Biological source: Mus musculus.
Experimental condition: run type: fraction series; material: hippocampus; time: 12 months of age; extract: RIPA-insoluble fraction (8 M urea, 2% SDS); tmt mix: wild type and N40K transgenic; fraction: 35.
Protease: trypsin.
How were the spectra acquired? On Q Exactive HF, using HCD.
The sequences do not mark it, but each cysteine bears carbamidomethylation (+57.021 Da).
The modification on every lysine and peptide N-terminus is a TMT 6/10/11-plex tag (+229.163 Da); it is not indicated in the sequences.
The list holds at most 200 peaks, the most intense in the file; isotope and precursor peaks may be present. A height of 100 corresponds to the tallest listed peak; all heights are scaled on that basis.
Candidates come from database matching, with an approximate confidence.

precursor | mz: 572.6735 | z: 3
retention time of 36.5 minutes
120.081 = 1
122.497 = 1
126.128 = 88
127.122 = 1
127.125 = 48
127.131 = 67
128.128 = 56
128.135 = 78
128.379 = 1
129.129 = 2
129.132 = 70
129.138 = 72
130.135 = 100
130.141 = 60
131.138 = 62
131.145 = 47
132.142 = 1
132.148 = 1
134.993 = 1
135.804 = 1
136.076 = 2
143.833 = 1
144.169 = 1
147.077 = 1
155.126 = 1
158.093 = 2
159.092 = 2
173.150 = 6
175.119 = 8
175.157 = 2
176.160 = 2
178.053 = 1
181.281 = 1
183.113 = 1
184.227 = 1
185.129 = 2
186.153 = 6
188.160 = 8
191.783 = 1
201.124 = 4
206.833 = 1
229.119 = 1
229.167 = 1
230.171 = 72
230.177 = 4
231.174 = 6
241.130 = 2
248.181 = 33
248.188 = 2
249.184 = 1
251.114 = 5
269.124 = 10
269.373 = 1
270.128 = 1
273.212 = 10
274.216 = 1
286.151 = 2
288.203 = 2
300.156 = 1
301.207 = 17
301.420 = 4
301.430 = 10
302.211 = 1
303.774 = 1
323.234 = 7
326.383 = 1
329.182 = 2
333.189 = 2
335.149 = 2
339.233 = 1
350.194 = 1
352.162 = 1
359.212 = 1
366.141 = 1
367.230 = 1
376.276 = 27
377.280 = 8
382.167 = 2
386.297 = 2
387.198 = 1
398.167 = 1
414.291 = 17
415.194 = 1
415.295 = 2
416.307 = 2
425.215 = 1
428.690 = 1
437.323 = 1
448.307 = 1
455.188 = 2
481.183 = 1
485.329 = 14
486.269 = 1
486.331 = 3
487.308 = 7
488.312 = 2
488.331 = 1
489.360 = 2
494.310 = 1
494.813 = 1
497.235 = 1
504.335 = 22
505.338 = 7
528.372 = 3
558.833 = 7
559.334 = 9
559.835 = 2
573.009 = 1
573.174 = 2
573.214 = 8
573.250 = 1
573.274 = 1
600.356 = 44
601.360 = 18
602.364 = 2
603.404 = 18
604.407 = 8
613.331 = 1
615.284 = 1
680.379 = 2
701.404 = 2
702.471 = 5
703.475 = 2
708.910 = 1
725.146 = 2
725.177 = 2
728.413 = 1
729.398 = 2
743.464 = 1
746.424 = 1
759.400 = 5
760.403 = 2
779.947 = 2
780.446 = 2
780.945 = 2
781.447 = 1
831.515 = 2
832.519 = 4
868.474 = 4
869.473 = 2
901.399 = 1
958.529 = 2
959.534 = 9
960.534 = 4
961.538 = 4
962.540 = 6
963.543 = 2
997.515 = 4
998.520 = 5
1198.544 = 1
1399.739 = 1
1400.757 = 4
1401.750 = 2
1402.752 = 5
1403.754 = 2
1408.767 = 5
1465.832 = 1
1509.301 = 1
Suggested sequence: ALADEREVVQK [0.99]
Modifications: only the fixed ones; Intensity explained: 80%; Protein's organism: Mus musculus; Measured neutral mass: 1714.999 Da; Residues the ladder does not order: none
Annotated peaks:
m/z 376.276: y1
m/z 504.335: y2
m/z 603.404: y3
m/z 702.471: y4
m/z 831.515: y5
m/z 494.310: y6(2+)
m/z 558.833: y7(2+)
m/z 301.207: b1
m/z 414.291: b2
m/z 485.329: b3
m/z 600.356: b4
m/z 729.398: b5
m/z 487.308: y2-NH3
m/z 868.474: b6-NH3
m/z 997.515: b7-NH3
m/z 273.212: a1
m/z 386.297: a2
m/z 701.404: a5
m/z 300.156: internal LAD
m/z 415.194: internal ERE
m/z 230.171: cleaved tag
m/z 126.128: tag reporter
m/z 127.122: tag reporter
m/z 127.125: tag reporter
m/z 127.131: tag reporter
m/z 128.128: tag reporter
m/z 128.135: tag reporter
m/z 129.129: tag reporter
m/z 129.132: tag reporter
m/z 129.138: tag reporter
m/z 130.135: tag reporter
m/z 130.141: tag reporter
m/z 131.138: tag reporter
m/z 131.145: tag reporter
m/z 132.142: tag reporter+i
m/z 132.148: tag reporter+i
m/z 231.174: cleaved tag+i
m/z 274.216: a1+i
m/z 302.211: b1+i
m/z 377.280: y1+i
m/z 415.295: b2+i
m/z 486.331: b3+i
m/z 488.312: y2-NH3+i
m/z 494.813: y6(2+)+i
m/z 505.338: y2+i
m/z 559.334: y7(2+)+i
m/z 559.835: y7(2+)+2i
m/z 601.360: b4+i
m/z 602.364: b4+2i
m/z 604.407: y3+i
m/z 703.475: y4+i
m/z 869.473: b6-NH3+i
m/z 998.520: b7-NH3+i